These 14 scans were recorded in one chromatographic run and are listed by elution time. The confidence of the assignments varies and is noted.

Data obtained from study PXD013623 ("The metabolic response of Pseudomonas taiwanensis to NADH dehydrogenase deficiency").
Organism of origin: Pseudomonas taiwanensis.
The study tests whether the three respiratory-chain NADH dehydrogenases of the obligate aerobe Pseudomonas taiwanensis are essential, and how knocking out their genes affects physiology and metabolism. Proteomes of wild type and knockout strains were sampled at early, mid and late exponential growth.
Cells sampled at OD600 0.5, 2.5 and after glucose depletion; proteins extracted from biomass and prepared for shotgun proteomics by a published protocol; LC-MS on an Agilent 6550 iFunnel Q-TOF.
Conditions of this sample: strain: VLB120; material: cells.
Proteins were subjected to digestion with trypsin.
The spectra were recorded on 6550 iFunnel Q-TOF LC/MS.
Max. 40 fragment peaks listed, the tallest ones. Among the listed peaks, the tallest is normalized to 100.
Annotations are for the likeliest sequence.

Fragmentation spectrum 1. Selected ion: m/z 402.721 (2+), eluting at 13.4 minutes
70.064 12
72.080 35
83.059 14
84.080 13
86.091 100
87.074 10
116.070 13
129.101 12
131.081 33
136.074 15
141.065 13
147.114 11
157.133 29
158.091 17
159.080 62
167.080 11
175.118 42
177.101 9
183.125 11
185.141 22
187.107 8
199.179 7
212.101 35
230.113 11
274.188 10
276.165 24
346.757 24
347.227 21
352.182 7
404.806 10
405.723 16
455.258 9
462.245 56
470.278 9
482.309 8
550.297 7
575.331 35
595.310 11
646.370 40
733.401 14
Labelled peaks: a2 (131.08); b2-H2O (141.07); y1-NH3 (158.09); y1 (175.12); b3-H2O (212.10); b3 (230.11); y2 (276.17); y3 (462.25); y4 (575.33); y5 (646.37); y6 (733.40)
Suggested sequence: ASALWTR (prob. 99%)
Modifications: none
Calculated monoisotopic mass: 803.4290 Da

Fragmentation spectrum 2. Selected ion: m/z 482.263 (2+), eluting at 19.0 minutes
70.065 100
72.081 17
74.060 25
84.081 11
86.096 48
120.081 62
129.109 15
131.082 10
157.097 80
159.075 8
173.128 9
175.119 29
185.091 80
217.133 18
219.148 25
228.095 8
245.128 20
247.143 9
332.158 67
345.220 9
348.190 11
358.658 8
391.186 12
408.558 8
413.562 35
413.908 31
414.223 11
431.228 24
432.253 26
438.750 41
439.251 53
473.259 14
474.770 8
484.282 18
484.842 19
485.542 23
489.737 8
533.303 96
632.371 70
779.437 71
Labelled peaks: imm. P (70.07); imm. V (72.08); imm. T (74.06); imm. L/I (86.10); imm. F (120.08); a2 (157.10); y1 (175.12); b2 (185.09); int(PF-CO) (217.13); int(FV-CO) (219.15); int(PF) (245.13); int(FV) (247.14); b3 (332.16); y3 (345.22); int(FVT) (348.19); b4 (431.23); y4 (432.25); y8 2+ (438.75); parent-H2O 2+ (473.26); y5 (533.30); y6 (632.37); y7 (779.44)
Suggested sequence: SPFVTSGLR (prob. 99%)
Modifications: none
Calculated monoisotopic mass: 962.5185 Da

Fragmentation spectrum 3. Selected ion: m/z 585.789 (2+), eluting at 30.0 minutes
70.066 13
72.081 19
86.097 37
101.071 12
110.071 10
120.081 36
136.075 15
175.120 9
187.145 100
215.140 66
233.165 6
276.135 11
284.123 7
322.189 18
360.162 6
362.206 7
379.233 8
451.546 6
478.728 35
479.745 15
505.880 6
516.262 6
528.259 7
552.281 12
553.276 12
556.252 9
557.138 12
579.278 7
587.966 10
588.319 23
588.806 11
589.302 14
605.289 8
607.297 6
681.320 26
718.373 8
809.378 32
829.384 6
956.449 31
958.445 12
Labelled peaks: imm. L/I (86.10); imm. Q (101.07); imm. F (120.08); y1 (175.12); a2 (187.15); b2 (215.14); int(FQ) (276.14); y2 (322.19); b3 (362.21); y7 2+ (478.73); y4 (552.28); y5 (681.32); y6 (809.38); y7 (956.45)
Suggested sequence: TLFQETEFR (prob. 50%) or TIFQETEFR (prob. 50%)
The sequence fits with Ile and with Leu.

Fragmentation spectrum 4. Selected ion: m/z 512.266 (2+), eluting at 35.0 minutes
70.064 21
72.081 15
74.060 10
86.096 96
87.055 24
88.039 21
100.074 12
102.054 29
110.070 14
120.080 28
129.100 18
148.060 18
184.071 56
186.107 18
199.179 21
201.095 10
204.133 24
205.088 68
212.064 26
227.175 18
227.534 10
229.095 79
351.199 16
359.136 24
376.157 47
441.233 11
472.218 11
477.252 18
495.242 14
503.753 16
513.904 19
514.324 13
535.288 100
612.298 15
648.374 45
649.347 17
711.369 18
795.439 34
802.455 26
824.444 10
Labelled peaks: imm. P (70.06); imm. L/I (86.10); a1 (87.06); imm. F (120.08); a2 (201.10); y2 (204.13); b2-NH3 (212.06); b2 (229.10); y3 (351.20); b3-NH3 (359.14); b3 (376.16); b4-NH3 (472.22); parent-NH3 2+ (503.75); y5 (535.29); y6 (648.37); y7 (795.44)
Suggested sequence: NNFLPSFGK (prob. 99%)
Modifications: none
Calculated monoisotopic mass: 1022.5185 Da

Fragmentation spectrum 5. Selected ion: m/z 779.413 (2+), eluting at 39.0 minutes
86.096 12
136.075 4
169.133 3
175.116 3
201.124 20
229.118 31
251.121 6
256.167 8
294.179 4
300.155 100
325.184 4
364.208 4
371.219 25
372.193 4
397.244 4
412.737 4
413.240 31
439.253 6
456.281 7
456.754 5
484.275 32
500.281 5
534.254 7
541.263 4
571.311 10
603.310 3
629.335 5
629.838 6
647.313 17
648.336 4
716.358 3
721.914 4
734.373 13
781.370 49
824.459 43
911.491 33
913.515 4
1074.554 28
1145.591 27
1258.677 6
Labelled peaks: imm. L/I (86.10); imm. Y (136.08); y1 (175.12); a2 (201.12); b2 (229.12); int(ALA) (256.17); b3 (300.16); int(PGVA) (325.18); y7 2+ (364.21); y8 2+ (412.74); b4 (413.24); a5 (456.28); b5 (484.28); y4 (500.28); y5 (571.31); b6-H2O (629.34); y12 2+ (629.84); b7-H2O (716.36); b7 (734.37); y8 (824.46); y9 (911.49); y10 (1074.55); y11 (1145.59); y12 (1258.68)
Suggested sequence: DLALAYSPGVAEPVR (prob. 99%)
Modifications: none
Calculated monoisotopic mass: 1556.8199 Da

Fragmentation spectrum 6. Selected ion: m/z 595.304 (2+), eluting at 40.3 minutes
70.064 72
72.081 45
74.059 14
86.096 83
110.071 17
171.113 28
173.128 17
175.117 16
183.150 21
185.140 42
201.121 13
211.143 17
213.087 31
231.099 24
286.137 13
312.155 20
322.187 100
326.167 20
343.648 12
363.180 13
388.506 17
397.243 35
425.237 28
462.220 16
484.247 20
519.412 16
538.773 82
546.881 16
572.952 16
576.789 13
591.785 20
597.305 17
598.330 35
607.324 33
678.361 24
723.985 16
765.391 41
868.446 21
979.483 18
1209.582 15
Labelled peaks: imm. P (70.06); imm. V (72.08); imm. L/I (86.10); int(AV) (171.11); y1 (175.12); a2 (183.15); b2 (211.14); int(PD) (213.09); int(PDV) (312.16); y2 (322.19); b3 (326.17); a4 (397.24); b4 (425.24); y10 2+ (538.77); y5 (607.32); y6 (678.36); y7 (765.39); b9 (868.45); y9 (979.48)
Suggested sequence: LPDVSAVADFR (prob. 90%)
Modifications: none
Calculated monoisotopic mass: 1188.6139 Da

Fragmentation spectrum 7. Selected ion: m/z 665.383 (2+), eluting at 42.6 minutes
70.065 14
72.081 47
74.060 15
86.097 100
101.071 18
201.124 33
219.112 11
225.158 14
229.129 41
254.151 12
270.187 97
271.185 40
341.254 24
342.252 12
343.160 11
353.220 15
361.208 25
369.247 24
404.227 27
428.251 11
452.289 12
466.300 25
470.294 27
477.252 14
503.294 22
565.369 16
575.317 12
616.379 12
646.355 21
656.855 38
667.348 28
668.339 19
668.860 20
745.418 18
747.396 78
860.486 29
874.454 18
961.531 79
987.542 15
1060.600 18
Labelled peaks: imm. V (72.08); imm. T (74.06); imm. L/I (86.10); int(VT) (201.12); a4 (341.25); b4 (369.25); b5-H2O (452.29); b5 (470.29); b6-H2O (565.37); y5 (575.32); y6 (646.36); y7 (747.40); y8 (860.49); y9 (961.53); y10 (1060.60)
Suggested sequence: VGLVTITAVDVSR (prob. 99%)
Modifications: none
Calculated monoisotopic mass: 1328.7664 Da

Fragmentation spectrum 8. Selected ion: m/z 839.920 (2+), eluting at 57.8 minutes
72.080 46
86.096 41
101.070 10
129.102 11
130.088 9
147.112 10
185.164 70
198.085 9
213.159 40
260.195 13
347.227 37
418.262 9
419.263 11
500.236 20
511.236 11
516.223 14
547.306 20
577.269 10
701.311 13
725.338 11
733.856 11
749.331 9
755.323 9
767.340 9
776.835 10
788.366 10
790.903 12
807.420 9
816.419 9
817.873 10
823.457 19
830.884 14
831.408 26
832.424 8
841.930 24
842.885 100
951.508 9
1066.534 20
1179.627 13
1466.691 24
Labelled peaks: imm. V (72.08); imm. L/I (86.10); imm. Q (101.07); y1-H2O (129.10); y1-NH3 (130.09); y1 (147.11); a2 (185.16); b2 (213.16); y2 (260.20); y3 (347.23); y4 (418.26); b5 (500.24); y5 (547.31); y13-NH3 2+ (725.34); y13 2+ (733.86); y7 (823.46); parent-NH3 2+ (831.41); y8 (951.51); y9 (1066.53); y10 (1179.63); y13 (1466.69)
Suggested sequence: VLDGDLDQYLEASLK (prob. 99%)
Modifications: none
Calculated monoisotopic mass: 1677.8461 Da

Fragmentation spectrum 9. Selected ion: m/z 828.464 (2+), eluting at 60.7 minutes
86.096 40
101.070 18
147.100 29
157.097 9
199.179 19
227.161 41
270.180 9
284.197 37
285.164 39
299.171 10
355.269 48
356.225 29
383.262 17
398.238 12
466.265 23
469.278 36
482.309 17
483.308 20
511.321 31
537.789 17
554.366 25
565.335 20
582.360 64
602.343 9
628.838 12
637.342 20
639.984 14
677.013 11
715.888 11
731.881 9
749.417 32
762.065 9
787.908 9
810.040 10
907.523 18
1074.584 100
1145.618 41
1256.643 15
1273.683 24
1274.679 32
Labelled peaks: imm. L/I (86.10); imm. Q (101.07); int(GV) (157.10); a2 (199.18); int(LGV) (270.18); b3 (284.20); int(VQA) (299.17); a4 (355.27); b4 (383.26); int(LGVQ) (398.24); b5 (511.32); y10 2+ (537.79); a6 (554.37); y5 (565.34); b6 (582.36); y12-NH3 2+ (628.84); y12 2+ (637.34); y7 (749.42); b9 (907.52); y10 (1074.58); y11 (1145.62); y12-NH3 (1256.64); y12 (1273.68); y12 iso1 (1274.68)
Suggested sequence: LLGVQAPEVPSFASLK (prob. 90%)
Modifications: none
Calculated monoisotopic mass: 1654.9294 Da

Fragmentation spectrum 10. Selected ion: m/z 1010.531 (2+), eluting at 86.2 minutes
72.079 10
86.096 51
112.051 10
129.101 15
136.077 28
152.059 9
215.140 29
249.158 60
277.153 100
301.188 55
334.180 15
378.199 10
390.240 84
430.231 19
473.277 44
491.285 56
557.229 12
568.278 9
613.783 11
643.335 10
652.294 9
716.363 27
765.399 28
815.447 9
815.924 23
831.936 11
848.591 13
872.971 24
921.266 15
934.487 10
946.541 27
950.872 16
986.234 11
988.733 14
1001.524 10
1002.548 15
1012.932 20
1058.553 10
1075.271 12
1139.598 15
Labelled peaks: imm. L/I (86.10); imm. Y (136.08); int(LT) (215.14); a2 (249.16); b2 (277.15); y3 (301.19); b3 (390.24); y4 (430.23); b4-H2O (473.28); b4 (491.29); y7 (716.36); y14 2+ (765.40); y15 2+ (815.92); parent-H2O 2+ (1001.52)
Suggested sequence: YILTPDIFDIIANTEPGK (prob. 90%)
Modifications: none
Calculated monoisotopic mass: 2019.0565 Da

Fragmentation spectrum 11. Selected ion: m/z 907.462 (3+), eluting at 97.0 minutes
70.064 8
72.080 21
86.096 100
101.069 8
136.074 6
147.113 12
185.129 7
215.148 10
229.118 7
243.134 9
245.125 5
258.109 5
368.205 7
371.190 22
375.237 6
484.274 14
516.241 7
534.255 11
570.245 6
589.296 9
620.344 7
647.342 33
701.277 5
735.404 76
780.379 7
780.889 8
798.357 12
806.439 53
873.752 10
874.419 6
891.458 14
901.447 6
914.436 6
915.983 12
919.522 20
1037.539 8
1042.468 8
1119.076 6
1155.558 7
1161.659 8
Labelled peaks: imm. P (70.06); imm. V (72.08); imm. L/I (86.10); imm. Q (101.07); imm. Y (136.07); y1 (147.11); int(LA) (185.13); int(DL) (229.12); b2 (243.13); int(EQ) (258.11); y6 2+ (368.21); b3 (371.19); b4 (484.27); int(EQLY) (534.26); int(PYTNL) (589.30); y5-H2O (620.34); b5 (647.34); int(PFPEDD) (701.28); y6 (735.40); y7 (806.44); b7 (891.46); y8 (919.52); y18 2+ (1037.54); y19 2+ (1119.08); y10 (1161.66)
Suggested sequence: IEQLYPFPEDDLVEILAPYTNLK (prob. 90%)
Modifications: none
Calculated monoisotopic mass: 2719.3997 Da

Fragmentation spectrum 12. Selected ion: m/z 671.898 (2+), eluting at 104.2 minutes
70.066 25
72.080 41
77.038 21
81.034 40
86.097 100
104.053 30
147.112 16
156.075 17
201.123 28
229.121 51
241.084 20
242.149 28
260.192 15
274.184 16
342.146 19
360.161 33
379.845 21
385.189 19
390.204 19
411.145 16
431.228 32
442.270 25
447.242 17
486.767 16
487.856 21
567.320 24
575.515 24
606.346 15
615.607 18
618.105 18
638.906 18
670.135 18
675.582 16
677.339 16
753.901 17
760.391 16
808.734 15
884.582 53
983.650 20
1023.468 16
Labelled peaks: imm. V (72.08); imm. L/I (86.10); imm. M (104.05); y1 (147.11); a2 (201.12); b2 (229.12); y2 (260.19); b3-H2O (342.15); b3 (360.16); y8 (884.58); y9 (983.65)
Suggested sequence: DLMVLDVLALIK (prob. 90%)
Modifications: none
Calculated monoisotopic mass: 1341.7942 Da

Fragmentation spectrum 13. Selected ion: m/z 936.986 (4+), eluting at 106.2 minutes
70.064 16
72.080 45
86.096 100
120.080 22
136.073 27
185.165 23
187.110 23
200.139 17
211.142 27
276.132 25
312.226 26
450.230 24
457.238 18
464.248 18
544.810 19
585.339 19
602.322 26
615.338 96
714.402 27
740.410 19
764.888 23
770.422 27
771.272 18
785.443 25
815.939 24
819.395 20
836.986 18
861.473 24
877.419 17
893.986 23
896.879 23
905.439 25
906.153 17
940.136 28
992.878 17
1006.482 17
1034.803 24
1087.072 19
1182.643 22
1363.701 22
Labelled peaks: imm. P (70.06); imm. V (72.08); imm. L/I (86.10); imm. F (120.08); a2 (185.17); b3 (312.23); int(PIFQV) (585.34); y5 (615.34); y6 (714.40); b14 2+ (770.42); y7 (785.44); b20 2+ (1087.07); b11 (1182.64)
Suggested sequence: VIVAINKDEEAPIFQVADYGLVADLFEAVPELEK (prob. 60%)

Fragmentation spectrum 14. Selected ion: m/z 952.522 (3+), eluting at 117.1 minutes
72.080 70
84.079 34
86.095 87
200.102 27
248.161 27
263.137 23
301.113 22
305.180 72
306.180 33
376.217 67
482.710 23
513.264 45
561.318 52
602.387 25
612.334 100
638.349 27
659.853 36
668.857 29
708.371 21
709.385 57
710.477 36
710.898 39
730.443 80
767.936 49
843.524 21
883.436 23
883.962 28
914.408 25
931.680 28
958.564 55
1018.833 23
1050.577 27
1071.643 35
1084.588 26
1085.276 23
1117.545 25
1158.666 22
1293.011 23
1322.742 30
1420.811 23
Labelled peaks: imm. V (72.08); imm. K-NH3 (84.08); imm. L/I (86.10); int(AQ) (200.10); y2 (248.16); int(VY) (263.14); int(DGQ) (301.11); y3 (305.18); y4 (376.22); b5 (513.26); y6 (602.39); b6 (612.33); int(PDLLAQ) (638.35); b7 (709.39); y14 2+ (710.90); y8 (730.44); y9 (843.52); y10 (958.56); b10 (1050.58); y11 (1071.64); y12 (1158.67); y14 (1420.81)
Suggested sequence: IVDGQVPDLLAQSVVYSLDLGALLAGTK (prob. 99%)
Modifications: none
Calculated monoisotopic mass: 2854.5692 Da